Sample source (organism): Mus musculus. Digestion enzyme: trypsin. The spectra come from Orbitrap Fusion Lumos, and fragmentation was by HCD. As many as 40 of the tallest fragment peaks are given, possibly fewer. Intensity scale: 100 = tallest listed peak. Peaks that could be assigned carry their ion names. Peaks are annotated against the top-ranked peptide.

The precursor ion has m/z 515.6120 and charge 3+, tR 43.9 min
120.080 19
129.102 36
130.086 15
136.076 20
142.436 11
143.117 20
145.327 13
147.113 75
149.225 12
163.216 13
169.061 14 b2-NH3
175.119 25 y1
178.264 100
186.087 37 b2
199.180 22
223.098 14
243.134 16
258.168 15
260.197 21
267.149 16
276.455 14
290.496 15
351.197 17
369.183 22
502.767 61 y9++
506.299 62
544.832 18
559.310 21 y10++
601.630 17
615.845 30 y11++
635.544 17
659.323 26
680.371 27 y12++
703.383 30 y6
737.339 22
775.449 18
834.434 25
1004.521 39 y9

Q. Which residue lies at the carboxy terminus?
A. It is arginine (R).

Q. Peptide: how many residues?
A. 14 residues in total.

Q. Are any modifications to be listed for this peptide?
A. No, there is none to report.

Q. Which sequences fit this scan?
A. GQELIGLMANSQKR [99%]

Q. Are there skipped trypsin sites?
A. 1 skipped, after K13.

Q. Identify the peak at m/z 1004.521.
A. m/z 1004.521 is due to y9, that is, the last 9 residues (GLMANSQKR), charge 1+.